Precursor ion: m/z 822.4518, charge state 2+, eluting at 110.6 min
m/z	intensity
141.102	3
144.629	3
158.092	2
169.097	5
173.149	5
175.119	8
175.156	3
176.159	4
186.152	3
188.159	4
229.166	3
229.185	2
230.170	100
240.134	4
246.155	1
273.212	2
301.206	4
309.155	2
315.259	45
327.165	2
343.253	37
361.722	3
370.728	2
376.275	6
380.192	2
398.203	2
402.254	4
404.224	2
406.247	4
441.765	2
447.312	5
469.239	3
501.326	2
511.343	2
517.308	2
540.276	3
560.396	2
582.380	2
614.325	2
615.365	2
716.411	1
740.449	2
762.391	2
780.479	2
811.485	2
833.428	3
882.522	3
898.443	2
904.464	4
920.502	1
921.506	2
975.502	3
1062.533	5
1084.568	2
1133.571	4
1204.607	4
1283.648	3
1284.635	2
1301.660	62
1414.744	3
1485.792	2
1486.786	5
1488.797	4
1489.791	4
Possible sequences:
1. (+229.16)-IPAASAAAMNLASAR: fairly confident
Modified residues: a TMT 6/10/11-plex tag on the N-terminus; Error: -8.3 ppm; Explained intensity: 76%; Cleavages seen: 12 of 14; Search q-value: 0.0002; Protein match: Serine/arginine repetitive matrix protein 2 (Srrm2, Q8BTI8); Species: Mus musculus; Residues the ladder does not order: M9-N10, A12-S13
Interpreted peaks:
- 141.102: internal PA-CO
- 158.092: y1-NH3
- 169.097: internal PA
- 175.119: y1
- 230.170: intact tag
- 240.134: internal PAA
- 246.155: y2
- 315.259: a1
- 327.165: internal PAAS
- 343.253: b1
- 398.203: internal PAASA
- 404.224: y4
- 469.239: internal PAASAA
- 511.343: b3
- 517.308: y5
- 582.380: b4
- 614.325: y6-NH3
- 740.449: b6
- 762.391: y7
- 811.485: b7
- 833.428: y8
- 882.522: b8
- 904.464: y9
- 975.502: y10
- 1062.533: y11
- 1133.571: y12
- 1204.607: y13
- 1283.648: y14-H2O
- 1284.635: y14-NH3
- 1301.660: y14
Likely co-fragmented peptide: (+229.16)-ATVNTFGYIAK(+229.16) (2+, m/z 821.98): y1 376.275, b2 402.254, y2 447.312, y3 560.396, b4 615.365, b5 716.411, y5 780.479, b7 920.502

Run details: Organism of origin: Mus musculus. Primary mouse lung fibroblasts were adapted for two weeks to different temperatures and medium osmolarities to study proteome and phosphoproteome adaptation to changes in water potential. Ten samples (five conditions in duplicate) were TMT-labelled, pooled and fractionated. The sample: material: primary lung fibroblasts; tmt channels: control, hypoosmotic, hyperosmotic, low temperature, high temperature (duplicates) mixed in one run. Enzyme: trypsin. Spectra were acquired by HCD fragmentation; the instrument was Q Exactive.